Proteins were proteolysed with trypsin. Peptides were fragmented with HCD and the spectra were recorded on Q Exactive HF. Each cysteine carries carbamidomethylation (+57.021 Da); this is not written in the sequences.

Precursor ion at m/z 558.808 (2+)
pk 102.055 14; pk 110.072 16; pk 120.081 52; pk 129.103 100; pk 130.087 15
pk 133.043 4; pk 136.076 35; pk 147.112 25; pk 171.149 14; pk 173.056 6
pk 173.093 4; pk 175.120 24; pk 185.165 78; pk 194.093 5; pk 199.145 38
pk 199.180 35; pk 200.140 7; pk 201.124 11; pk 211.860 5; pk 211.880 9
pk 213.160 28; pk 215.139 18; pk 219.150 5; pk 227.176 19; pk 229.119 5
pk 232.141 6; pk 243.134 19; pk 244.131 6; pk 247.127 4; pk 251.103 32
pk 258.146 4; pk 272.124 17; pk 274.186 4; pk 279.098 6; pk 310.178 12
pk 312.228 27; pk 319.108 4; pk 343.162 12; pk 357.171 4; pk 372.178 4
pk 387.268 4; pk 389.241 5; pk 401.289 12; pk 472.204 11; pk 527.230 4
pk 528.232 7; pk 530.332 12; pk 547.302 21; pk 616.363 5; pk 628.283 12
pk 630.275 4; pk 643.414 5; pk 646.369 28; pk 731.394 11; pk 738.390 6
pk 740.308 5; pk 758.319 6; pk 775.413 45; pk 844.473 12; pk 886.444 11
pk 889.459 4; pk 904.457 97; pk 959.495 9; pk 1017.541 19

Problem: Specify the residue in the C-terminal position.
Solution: Arginine (R).

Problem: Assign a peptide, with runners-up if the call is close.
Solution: VLEEVCIVR, 99%

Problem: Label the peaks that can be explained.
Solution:
102.055: E immonium
133.043: C(cam) immonium
175.120: y1
185.165: a2
213.160: b2
274.186: y2
372.178: internal LEE
387.268: y3
547.302: y4
646.369: y5
775.413: y6
886.444: y7-H2O
904.457: y7
1017.541: y8

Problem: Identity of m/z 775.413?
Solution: Ion: y6. m/z: 775.413. Corresponds to the last 6 residues (EVCIVR), charge 1+.

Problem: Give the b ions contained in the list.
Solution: b2.

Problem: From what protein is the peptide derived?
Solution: ABC-type transport system, multidrug-family ATP-binding protein (CD630_15040, Q18C24), residues 74 to 82.